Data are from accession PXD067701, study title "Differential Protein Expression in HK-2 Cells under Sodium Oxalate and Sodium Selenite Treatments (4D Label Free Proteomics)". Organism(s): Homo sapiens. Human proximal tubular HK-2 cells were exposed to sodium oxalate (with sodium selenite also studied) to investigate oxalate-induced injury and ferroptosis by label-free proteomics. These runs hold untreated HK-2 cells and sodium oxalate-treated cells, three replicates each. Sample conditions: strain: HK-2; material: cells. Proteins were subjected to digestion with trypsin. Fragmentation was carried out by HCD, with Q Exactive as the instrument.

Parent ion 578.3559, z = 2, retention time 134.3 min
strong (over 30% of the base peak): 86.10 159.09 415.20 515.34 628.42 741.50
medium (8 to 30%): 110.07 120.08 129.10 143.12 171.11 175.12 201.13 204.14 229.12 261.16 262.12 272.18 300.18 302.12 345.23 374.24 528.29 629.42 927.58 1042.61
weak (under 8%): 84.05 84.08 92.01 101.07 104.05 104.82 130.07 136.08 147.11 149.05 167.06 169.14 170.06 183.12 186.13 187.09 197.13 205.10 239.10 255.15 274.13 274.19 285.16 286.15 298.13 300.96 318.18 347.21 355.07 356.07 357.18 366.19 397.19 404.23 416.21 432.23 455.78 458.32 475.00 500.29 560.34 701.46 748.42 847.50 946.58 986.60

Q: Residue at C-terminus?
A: Arginine (R).

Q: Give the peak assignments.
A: 86.10 L/I immonium, 143.12 int(LG-CO), 159.09 W immonium, 171.11 int(LG), 175.12 y1, 201.13 a2, 229.12 b2, 272.18 int(WL-CO), 274.19 y2, 300.18 int(WL), 302.12 int(DW), 345.23 y3, 397.19 b3-H2O, 415.20 b3, 455.78 y8-NH3++, 515.34 y5, 528.29 b4, 628.42 y6, 741.50 y7, 927.58 y8, 1042.61 y9

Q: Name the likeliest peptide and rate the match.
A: IDWLLGLAVR, firm, 99%

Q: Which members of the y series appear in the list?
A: y1, y2, y3, y5, y6, y7, y8 and y9.

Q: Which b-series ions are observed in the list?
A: b2, b3 and b4.

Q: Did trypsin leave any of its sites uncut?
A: Zero missed sites.

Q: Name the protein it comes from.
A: RNA transcription, translation and transport factor protein (RTRAF, Q9Y224), residues 80 to 89.